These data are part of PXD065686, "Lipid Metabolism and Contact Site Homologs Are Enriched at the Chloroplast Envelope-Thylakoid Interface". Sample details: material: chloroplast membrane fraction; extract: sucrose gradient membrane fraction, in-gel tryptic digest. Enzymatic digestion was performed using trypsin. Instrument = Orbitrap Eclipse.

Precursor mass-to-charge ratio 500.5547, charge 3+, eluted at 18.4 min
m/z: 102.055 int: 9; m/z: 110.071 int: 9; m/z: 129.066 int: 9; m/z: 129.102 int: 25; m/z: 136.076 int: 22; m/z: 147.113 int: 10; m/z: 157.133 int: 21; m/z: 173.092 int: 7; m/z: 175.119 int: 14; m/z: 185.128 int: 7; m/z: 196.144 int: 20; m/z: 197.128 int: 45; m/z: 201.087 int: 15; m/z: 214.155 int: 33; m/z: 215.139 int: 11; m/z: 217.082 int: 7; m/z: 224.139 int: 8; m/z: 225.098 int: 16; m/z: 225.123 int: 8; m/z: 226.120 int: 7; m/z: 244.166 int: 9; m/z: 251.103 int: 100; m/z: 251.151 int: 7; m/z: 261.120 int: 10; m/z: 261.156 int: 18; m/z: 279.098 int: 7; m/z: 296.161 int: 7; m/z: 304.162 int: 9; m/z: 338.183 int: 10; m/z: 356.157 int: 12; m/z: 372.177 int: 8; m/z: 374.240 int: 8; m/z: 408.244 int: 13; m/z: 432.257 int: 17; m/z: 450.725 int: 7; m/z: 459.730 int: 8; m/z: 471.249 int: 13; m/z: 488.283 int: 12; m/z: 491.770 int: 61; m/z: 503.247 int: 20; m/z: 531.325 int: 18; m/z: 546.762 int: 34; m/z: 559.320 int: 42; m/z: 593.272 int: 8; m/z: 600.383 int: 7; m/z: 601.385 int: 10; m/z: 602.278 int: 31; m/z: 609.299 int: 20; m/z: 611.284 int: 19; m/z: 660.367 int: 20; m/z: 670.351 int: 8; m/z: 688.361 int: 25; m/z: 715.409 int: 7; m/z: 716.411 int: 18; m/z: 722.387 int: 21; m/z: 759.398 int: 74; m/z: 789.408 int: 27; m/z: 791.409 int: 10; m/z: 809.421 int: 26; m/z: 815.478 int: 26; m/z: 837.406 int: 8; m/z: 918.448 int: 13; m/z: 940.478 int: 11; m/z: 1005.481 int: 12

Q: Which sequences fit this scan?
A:
1. DYESSEEEVKER (prob. 99%)

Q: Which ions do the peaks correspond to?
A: 102.06 is immonium E, 136.08 is immonium Y, 175.12 is y1, 251.10 is a2, 279.10 is b2, 304.16 is y2, 432.26 is y3, 450.73 is y7-H2O(2+), 459.73 is y7(2+), 503.25 is y8(2+), 531.33 is y4, 546.76 is y9(2+), 602.28 is y10-H2O(2+), 611.28 is y10(2+), 660.37 is y5, 789.41 is y6, 918.45 is y7, 1005.48 is y8

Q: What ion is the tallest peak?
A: The ion observed at m/z 251.103 is a2. It represents the first 2 residues (DY), charge 1+, minus CO.

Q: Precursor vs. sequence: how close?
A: With a calculated m/z of 500.5547, the error comes to -0.1 ppm.

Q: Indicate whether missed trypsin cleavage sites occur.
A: Number missed: 1, directly after K10.